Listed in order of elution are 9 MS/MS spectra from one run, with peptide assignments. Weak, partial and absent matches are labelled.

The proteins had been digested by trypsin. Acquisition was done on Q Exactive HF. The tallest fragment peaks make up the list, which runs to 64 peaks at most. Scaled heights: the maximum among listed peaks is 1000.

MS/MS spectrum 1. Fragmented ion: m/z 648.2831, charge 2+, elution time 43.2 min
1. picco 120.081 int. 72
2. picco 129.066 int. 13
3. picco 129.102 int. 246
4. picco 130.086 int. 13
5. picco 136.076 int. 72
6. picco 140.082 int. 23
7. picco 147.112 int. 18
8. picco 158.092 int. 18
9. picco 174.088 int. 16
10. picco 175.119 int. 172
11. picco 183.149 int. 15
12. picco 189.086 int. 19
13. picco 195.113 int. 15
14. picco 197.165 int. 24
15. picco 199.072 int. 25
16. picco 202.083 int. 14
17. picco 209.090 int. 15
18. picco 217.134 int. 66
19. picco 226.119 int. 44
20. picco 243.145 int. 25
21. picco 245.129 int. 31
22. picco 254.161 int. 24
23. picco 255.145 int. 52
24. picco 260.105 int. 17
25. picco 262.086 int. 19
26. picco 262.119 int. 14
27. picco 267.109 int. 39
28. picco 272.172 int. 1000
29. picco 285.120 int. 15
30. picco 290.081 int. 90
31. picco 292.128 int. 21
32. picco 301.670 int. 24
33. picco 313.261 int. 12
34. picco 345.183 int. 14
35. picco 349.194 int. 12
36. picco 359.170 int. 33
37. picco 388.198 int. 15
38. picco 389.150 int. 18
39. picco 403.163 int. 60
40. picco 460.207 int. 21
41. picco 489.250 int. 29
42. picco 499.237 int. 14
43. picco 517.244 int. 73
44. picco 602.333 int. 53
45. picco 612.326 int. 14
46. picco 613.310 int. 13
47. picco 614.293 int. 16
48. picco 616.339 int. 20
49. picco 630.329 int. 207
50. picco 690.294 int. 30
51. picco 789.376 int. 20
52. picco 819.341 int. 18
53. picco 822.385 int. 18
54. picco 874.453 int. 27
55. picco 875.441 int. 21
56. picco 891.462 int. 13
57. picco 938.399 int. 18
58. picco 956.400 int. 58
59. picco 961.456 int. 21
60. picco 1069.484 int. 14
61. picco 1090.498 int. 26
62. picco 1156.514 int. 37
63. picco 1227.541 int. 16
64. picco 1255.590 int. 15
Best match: DTEQADTWMAK (possible, 40%); alternatively anything else (possible, 60%)
Marked peaks: y1 +K 147.112, y3 +MA 349.194, y7 822.385, y1-H2O 129.102, y1-NH3 130.086, b2-H2O 199.072, a2 189.086

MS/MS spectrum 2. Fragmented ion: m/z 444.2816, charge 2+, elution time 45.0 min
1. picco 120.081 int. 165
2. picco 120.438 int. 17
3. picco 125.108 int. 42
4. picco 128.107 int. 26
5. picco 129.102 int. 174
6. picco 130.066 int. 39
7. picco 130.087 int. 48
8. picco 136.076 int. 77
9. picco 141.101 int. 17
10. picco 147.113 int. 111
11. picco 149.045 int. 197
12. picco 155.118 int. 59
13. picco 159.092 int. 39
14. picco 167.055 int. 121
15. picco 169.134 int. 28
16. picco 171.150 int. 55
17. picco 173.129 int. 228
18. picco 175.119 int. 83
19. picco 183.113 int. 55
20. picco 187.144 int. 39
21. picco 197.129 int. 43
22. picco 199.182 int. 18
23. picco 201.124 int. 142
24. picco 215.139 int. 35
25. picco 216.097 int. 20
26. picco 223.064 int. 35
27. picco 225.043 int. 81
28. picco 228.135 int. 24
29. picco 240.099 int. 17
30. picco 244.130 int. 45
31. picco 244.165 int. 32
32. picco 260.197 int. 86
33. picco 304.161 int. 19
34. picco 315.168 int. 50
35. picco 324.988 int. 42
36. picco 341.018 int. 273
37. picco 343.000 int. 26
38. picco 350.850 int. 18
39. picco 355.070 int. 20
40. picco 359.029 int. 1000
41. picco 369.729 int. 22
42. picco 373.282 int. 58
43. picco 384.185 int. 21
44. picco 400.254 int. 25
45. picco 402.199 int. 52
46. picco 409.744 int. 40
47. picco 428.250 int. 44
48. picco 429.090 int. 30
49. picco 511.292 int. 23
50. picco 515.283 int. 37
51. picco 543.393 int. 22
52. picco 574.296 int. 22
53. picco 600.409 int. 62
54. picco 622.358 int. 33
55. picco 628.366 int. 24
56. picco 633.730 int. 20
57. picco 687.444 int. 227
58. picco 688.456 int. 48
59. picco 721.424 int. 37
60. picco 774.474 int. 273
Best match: LSSGVALLK (probable, 95%)
Marked peaks: y1 +K 147.113, y2 +L 260.197, y3 +L 373.282, y5 +VA 543.393, y6 +G 600.409, y7 +S 687.444, y8 +S 774.474, b2 +LS 201.124, b6 515.283, b7 +L 628.366, y1-H2O 129.102, y1-NH3 130.087, b2-H2O 183.113, a2 173.129, internal-GVA 228.135, internal-SGV 244.130, internal-SGVA 315.168

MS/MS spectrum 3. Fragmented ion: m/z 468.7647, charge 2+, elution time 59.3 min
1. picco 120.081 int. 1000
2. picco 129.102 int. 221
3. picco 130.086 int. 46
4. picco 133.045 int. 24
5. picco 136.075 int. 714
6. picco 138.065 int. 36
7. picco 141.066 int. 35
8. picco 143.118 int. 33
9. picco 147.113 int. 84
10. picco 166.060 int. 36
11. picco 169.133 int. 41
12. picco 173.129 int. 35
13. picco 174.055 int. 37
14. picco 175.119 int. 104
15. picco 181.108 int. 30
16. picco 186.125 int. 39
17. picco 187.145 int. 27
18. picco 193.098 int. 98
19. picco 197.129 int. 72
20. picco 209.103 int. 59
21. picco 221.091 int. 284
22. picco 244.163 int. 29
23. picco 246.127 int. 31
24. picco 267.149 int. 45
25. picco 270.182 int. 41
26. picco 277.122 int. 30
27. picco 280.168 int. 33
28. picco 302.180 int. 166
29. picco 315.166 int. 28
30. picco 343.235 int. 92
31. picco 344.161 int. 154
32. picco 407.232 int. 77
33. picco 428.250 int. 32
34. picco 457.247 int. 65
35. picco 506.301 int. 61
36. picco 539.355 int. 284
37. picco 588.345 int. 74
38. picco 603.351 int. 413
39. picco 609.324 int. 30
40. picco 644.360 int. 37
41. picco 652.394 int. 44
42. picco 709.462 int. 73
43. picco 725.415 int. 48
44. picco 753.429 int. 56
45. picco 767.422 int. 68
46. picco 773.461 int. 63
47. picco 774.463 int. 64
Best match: YGLPVM[Oxidation]LK (probable, 95%)
Marked peaks: y1 +K 147.113, y3 +M[Oxidation]L 407.232, y4 +V 506.301, y5 +P 603.351, y5++ 302.180, y7 +GL 773.461, b2 +YG 221.091, y1-H2O 129.102, y1-NH3 130.086, y3-CH4SO 343.235, y5-CH4SO 539.355, y5-CH4SO++ 270.182, y7-CH4SO 709.462, a2 193.098, internal-PVM[Oxidation] 344.161, internal-LPVM[Oxidation] 457.247, immonium Y 136.075

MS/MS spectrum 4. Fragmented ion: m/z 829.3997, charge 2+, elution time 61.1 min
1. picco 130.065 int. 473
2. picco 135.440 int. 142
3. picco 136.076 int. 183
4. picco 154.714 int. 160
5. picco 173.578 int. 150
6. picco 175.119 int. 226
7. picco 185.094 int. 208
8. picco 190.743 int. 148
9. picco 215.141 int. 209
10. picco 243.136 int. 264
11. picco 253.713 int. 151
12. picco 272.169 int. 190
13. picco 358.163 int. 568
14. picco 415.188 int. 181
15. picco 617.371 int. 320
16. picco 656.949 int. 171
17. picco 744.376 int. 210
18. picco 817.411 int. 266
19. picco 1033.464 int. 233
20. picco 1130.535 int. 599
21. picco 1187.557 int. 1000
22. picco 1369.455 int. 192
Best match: IEDLGPSEAELEAER (confident, 99%)
Marked peaks: y1 +R 175.119, y7 817.411, y9 +SE 1033.464, y10 +P 1130.535, y11 +G 1187.557, b2 +IE 243.136, b3 +D 358.163, a2 215.141, internal-PS 185.094

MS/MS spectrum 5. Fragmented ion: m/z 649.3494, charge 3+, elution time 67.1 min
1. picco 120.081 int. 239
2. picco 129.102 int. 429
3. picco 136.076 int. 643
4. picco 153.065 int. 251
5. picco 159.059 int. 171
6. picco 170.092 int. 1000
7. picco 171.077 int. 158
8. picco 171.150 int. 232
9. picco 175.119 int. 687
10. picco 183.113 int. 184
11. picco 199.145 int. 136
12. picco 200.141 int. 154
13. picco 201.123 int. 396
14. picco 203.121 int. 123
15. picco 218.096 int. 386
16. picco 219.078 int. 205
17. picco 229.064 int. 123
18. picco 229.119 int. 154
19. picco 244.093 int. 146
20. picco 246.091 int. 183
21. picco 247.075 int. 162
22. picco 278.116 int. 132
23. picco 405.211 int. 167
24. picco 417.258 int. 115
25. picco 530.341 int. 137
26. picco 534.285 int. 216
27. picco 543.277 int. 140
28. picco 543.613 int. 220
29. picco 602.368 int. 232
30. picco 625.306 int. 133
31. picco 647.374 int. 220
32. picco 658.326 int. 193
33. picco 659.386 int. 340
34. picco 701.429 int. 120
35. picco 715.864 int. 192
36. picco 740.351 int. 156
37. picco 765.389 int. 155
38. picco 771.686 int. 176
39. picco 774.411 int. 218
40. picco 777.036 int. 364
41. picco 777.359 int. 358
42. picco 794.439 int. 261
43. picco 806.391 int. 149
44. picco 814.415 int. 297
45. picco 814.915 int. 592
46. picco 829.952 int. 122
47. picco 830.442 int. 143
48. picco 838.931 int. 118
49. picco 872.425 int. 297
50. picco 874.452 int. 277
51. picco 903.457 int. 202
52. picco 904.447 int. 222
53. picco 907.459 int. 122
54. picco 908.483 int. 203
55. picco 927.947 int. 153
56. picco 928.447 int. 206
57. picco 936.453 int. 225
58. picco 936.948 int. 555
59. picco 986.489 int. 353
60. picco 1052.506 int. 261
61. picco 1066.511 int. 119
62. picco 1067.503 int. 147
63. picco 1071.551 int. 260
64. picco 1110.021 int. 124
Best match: ISSPTGSKDLQMVNISLR (likely, 65%); alternatively anything else (unlikely, 35%)
Marked peaks: y1 +R 175.119, y5 602.368, y6 +V 701.429, y15++ 829.952, b2 +IS 201.123, b6 543.277, b2-H2O 183.113

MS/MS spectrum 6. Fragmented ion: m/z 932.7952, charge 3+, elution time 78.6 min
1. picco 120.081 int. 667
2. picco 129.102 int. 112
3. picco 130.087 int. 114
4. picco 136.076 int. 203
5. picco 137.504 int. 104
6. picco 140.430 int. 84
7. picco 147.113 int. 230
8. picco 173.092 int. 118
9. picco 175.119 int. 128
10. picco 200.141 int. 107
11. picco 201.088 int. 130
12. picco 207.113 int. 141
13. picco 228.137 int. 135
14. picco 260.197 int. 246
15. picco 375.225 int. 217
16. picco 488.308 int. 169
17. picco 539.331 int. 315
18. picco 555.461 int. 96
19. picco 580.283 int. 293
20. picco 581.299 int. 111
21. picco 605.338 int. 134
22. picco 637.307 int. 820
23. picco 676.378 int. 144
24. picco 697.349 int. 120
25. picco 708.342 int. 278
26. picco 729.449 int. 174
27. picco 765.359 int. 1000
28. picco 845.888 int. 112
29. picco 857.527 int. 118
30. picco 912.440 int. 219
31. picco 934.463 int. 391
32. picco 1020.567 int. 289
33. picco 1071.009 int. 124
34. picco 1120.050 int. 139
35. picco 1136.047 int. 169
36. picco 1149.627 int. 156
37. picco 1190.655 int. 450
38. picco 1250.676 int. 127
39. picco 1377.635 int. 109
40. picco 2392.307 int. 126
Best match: none found

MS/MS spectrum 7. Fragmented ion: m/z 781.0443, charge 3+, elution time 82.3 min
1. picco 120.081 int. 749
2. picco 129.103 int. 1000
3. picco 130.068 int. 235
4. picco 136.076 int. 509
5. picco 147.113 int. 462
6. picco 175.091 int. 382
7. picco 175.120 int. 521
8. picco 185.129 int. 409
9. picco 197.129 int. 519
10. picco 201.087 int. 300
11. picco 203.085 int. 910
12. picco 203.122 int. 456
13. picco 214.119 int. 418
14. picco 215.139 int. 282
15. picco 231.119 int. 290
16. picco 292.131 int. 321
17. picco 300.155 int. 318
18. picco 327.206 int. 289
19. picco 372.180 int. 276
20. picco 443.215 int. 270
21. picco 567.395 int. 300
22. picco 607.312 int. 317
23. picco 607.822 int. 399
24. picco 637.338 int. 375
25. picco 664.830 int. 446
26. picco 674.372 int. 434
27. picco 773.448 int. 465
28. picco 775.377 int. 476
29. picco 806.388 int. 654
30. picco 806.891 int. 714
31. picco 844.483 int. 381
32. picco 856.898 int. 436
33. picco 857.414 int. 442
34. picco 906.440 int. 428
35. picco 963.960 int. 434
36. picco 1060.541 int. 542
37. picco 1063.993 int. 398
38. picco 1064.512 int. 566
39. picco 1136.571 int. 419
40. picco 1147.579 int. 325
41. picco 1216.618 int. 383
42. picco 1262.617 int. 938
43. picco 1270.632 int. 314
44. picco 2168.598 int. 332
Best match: ITAEDVTPADDAQYMFLRER (probable, 90%)
Marked peaks: y1 +R 175.120, y9++ 607.312, y10++ +D 664.830, y13++ +PAD 806.388, y14++ +T 856.898, y15++ +V 906.440, y16++ +D 963.960, y18++ +AE 1063.993, b2 +IT 215.139, b2-H2O 197.129, precursor-NH3+++ 775.377, immonium F 120.081, immonium Y 136.076, y13++ iso1 806.891

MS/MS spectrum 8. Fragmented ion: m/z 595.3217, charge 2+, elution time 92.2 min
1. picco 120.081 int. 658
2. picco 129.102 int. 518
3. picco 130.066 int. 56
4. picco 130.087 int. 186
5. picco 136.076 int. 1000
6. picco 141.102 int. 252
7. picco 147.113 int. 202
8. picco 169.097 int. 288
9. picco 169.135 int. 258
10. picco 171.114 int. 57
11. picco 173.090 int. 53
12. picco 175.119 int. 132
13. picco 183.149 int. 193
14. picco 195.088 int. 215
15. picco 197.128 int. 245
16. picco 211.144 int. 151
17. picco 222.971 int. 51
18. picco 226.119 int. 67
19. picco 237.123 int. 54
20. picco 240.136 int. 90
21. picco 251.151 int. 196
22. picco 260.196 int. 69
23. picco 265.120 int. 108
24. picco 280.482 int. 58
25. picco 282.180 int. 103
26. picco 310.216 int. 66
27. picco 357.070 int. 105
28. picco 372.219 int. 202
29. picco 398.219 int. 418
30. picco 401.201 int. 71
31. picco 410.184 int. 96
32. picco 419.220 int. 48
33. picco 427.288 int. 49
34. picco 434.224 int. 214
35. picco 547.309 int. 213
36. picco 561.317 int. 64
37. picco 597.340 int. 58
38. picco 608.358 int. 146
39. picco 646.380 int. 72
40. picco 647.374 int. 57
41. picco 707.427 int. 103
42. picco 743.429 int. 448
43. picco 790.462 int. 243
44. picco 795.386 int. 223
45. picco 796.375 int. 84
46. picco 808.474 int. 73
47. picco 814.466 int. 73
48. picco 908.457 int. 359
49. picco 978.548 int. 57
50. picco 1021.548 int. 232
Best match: APILGYWDVR (possible, 60%); alternatively anything else (possible, 40%)
Marked peaks: y1 +R 175.119, y6 795.386, y7 +L 908.457, y8 +I 1021.548, b2 +AP 169.097, b3 +I 282.180, b6-H2O 597.340, a2 141.102, immonium Y 136.076
Likely also present: IHFPLVTYAPVISAEK, 3+, precursor 595.67. Ions: y1 147.113, b2 251.151, b3 398.219, y4 434.224, y5 547.309, b5 608.358, y6 646.380, b6 707.427, y7 743.429, b7 808.474, y8 814.466

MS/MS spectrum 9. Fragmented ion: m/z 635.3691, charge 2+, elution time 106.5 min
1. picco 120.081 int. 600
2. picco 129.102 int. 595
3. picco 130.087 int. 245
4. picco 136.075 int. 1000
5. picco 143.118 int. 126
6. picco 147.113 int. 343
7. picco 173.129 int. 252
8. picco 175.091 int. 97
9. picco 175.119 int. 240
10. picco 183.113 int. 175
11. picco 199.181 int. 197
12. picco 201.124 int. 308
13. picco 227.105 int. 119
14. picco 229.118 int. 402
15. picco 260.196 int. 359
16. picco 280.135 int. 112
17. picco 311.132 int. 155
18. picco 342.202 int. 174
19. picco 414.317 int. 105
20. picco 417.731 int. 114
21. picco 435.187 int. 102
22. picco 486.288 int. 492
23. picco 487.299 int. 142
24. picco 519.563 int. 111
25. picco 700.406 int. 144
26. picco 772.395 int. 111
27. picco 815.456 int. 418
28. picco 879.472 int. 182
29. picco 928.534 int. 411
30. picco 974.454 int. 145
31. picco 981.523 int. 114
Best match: LDILDTLPEIK (probable, 95%)
Marked peaks: y1 +K 147.113, y2 +I 260.196, y4 +PE 486.288, y7 +DTL 815.456, y8 +L 928.534, b2 +LD 229.118, b3 +I 342.202, y1-H2O 129.102, y1-NH3 130.087, a2 201.124